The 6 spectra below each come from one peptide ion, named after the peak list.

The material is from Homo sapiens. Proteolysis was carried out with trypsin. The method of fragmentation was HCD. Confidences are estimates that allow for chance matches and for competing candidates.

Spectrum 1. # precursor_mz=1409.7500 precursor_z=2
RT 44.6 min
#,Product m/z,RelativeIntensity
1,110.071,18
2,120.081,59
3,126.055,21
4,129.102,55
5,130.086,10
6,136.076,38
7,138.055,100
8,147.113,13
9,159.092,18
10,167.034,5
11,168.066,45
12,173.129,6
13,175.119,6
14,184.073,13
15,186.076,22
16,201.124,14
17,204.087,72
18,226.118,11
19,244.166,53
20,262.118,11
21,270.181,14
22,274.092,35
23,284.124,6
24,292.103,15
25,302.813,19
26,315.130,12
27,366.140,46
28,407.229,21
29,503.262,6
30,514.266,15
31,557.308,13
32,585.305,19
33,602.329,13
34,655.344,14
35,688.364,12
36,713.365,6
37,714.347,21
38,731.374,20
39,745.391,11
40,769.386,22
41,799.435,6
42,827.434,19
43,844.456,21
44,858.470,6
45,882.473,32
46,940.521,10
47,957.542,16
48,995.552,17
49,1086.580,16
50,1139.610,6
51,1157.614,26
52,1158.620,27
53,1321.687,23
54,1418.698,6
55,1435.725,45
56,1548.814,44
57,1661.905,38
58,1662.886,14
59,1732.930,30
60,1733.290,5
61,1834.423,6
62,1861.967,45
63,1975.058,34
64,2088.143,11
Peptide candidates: {"VGLFNAELLEALLNYYILNTFYPK": "99%"}
Peak labels: 147.113 y1+; 244.166 y2+; 407.229 y3+; 655.344 y5+; 769.386 y6+; 882.473 y7+; 995.552 y8+; 1158.620 y9+; 1321.687 y10+; 1435.725 y11+; 1548.814 y12+; 1661.905 y13+; 1732.930 y14+; 1861.967 y15+; 1975.058 y16+; 2088.143 y17+; 270.181 b3+; 602.329 b6+; 731.374 b7+; 844.456 b8+; 957.542 b9+; 1086.580 b10+; 1157.614 b11+; 130.086 y1-NH3+; 1418.698 y11-NH3+; 514.266 b5-NH3+; 585.305 b6-NH3+; 713.365 b7-H2O+; 714.347 b7-NH3+; 827.434 b8-NH3+; 940.521 b9-NH3+; 1139.610 b11-H2O+; 129.102 a2+; 262.118 internal-FN; 315.130 internal-NAE; 120.081 immonium F; 136.076 immonium Y

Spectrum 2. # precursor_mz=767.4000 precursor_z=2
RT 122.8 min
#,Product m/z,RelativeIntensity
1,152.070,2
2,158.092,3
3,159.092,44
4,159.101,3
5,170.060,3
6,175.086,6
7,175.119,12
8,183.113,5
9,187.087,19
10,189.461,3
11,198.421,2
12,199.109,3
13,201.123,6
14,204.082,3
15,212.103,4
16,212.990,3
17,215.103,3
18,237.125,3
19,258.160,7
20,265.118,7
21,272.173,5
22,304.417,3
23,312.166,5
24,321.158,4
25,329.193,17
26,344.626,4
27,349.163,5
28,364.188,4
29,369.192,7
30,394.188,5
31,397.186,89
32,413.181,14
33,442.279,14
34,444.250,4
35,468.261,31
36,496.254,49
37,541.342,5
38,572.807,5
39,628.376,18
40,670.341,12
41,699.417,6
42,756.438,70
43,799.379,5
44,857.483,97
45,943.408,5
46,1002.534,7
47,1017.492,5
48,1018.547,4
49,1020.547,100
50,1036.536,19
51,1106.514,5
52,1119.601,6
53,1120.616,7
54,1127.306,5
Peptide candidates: {"Q(+0.98)VWVYTGASVLGPR": "90%"}
Peak labels: 175.119 y1+; 272.173 y2+; 329.193 y3+; 442.279 y4+; 541.342 y5+; 628.376 y6+; 699.417 y7+; 756.438 y8+; 857.483 y9+; 1020.547 y10+; 1119.601 y11+; 158.092 y1-NH3+; 312.166 y3-NH3+; 1002.534 y10-H2O+; 397.186 b3-H2O+; 496.254 b4-H2O+; 201.123 a2+; 237.125 internal-YT-CO; 265.118 internal-YT; 364.188 internal-VYT; 159.092 immonium W

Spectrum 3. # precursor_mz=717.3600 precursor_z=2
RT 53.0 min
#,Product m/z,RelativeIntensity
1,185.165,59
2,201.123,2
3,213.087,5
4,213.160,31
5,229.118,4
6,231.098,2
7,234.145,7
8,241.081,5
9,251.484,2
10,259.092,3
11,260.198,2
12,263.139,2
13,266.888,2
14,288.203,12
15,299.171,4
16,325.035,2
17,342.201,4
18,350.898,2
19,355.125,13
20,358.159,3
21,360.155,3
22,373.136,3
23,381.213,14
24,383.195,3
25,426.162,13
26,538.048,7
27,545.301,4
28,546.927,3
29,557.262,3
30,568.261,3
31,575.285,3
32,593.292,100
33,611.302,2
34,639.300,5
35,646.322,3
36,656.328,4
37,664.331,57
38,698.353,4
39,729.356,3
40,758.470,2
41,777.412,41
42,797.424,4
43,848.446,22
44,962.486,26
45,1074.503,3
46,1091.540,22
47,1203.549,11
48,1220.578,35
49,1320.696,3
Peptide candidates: {"LVEENALAPDFSK at M+1": "90%"}
Peak labels: 234.145 y2+; 381.213 y3+; 593.292 y5+; 664.331 y6+; 777.412 y7+; 848.446 y8+; 962.486 y9+; 1091.540 y10+; 1220.578 y11+; 213.160 b2+; 342.201 b3+; 656.328 b6+; 575.285 y5-H2O+; 646.322 y6-H2O+; 1074.503 y10-NH3+; 1203.549 y11-NH3+; 568.261 b5-NH3+; 639.300 b6-NH3+; 185.165 a2+; 201.123 internal-VE-CO; 213.087 internal-PD; 229.118 internal-VE; 231.098 internal-EE-CO; 241.081 internal-EE-H2O; 259.092 internal-EE; 299.171 internal-NAL; 355.125 internal-EEN-H2O; 358.159 internal-VEE; 360.155 internal-PDF; 373.136 internal-EEN

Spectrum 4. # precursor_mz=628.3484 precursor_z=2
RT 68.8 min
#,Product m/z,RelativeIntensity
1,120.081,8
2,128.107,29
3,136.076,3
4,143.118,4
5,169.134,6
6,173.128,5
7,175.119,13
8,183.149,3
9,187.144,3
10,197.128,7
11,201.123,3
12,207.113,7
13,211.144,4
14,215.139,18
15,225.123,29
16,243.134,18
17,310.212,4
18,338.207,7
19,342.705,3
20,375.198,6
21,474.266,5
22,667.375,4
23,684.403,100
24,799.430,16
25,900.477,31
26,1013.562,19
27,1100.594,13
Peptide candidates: {"(+42.01)-LSLTDPLVAER": "99%"}
Peak labels: 175.119 y1+; 375.198 y3+; 474.266 y4+; 684.403 y6+; 342.705 y6++; 799.430 y7+; 900.477 y8+; 1013.562 y9+; 1100.594 y10+; 243.134 b2+; 667.375 y6-NH3+; 225.123 b2-H2O+; 338.207 b3-H2O+; 128.107 a1+; 215.139 a2+; 173.128 internal-SL-CO; 183.149 internal-PL-CO; 201.123 internal-SL; 211.144 internal-PL; 310.212 internal-PLV

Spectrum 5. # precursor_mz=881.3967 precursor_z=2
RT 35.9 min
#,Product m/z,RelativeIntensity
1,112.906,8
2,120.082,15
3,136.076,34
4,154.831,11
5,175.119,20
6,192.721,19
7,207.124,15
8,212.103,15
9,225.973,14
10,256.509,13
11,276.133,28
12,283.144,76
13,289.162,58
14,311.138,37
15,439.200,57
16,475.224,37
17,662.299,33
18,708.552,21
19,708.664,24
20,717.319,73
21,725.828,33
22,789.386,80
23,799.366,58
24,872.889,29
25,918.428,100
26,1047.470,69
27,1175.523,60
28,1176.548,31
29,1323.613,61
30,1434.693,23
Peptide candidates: {"YFQFQEEGKEGENR at M+1": "90%"}
Peak labels: 175.119 y1+; 289.162 y2+; 475.224 y4+; 789.386 y7+; 918.428 y8+; 1047.470 y9+; 1175.523 y10+; 725.828 y12++; 799.366 y13++; 311.138 b2+; 439.200 b3+; 717.319 y12-NH3++; 283.144 a2+; 276.133 internal-FQ; 120.082 immonium F; 136.076 immonium Y

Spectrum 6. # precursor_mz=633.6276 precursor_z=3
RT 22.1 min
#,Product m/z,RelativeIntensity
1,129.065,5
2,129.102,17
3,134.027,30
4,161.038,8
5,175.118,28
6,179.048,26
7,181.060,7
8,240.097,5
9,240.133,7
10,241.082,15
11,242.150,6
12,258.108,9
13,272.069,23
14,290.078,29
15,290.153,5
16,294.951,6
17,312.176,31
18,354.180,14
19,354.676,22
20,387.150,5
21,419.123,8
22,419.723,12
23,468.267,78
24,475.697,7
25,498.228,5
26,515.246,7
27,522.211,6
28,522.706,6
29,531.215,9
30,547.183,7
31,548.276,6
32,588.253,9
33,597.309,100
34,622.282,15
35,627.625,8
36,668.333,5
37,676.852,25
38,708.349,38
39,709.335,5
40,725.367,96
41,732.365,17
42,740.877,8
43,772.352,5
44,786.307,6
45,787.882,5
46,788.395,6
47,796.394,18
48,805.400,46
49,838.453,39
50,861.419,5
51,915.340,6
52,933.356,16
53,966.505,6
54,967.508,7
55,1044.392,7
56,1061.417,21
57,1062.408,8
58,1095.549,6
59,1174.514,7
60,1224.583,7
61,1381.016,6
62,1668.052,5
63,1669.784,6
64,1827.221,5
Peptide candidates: {"C(+57.02)Q(+0.98)EQKEEQLQEGVHR": "99%"}
Peak labels: 175.118 y1+; 312.176 y2+; 468.267 y4+; 597.309 y5+; 725.367 y6+; 838.453 y7+; 419.723 y7++; 966.505 y8+; 1095.549 y9+; 548.276 y9++; 1224.583 y10+; 676.852 y11++; 740.877 y12++; 805.400 y13++; 290.078 b2+; 419.123 b3+; 547.183 b4+; 933.356 b7+; 1061.417 b8+; 531.215 b8++; 1174.514 b9+; 290.153 y5-H2O++; 708.349 y6-NH3+; 354.180 y6-H2O++; 354.676 y6-NH3++; 668.333 y11-NH3++; 732.365 y12-NH3++; 796.394 y13-H2O++; 861.419 y14-NH3++; 272.069 b2-H2O+; 786.307 b6-H2O+; 915.340 b7-H2O+; 1044.392 b8-NH3+; 522.211 b8-H2O++; 522.706 b8-NH3++; 627.625 prec-H2O+++; 240.097 internal-EQ-H2O; 242.150 internal-QL; 258.108 internal-EQ; 387.150 internal-Q(+0.98)EQ; 515.246 internal-Q(+0.98)EQK; 967.508 y8+ iso1